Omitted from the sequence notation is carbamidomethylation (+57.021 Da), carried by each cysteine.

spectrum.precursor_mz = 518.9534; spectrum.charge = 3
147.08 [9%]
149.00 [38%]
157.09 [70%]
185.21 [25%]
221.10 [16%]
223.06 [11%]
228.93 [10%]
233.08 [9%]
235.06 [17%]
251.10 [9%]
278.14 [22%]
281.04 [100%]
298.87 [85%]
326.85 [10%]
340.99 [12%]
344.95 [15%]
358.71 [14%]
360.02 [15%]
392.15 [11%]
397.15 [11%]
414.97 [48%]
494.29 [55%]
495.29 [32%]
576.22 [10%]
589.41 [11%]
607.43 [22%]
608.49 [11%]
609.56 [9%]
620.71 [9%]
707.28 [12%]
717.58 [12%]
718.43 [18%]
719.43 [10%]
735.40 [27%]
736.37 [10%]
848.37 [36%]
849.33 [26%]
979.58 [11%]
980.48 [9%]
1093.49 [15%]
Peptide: ALYNNMIQLPHLK
Assignment confidence: firm, 99%
Chemical formula: C71H115N19O18S; Calculated monoisotopic mass: 1553.8388 Da; Cleavages seen: 9 of 12; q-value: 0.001; Protein match: Leucine-rich repeat domain-containing protein (HMPREF0389_01329, D6GT91); Measured neutral mass: 1553.838 Da
Assigned peaks: 147.08 -> y1; 397.15 -> y3; 494.29 -> y4; 607.43 -> y5; 735.40 -> y6; 848.37 -> y7; 979.58 -> y8; 1093.49 -> y9; 185.21 -> b2; 576.22 -> b5; 707.28 -> b6; 589.41 -> y5-H2O; 718.43 -> y6-NH3; 157.09 -> a2; 608.49 -> y5 isotope; 719.43 -> y6-NH3 isotope; 736.37 -> y6 isotope

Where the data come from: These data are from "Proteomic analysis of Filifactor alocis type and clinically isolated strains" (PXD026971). Sample origin: Filifactor alocis. Conditions of this sample: material: cells; medium: fastidious anaerobe agar; time: 3 days; extract: tryptic digest (PreOmics iST). Proteins were subjected to digestion with trypsin. The spectra come from Orbitrap Fusion, and fragmentation was by HCD. Low-resolution MS/MS; allow 0.5 m/z on fragment masses.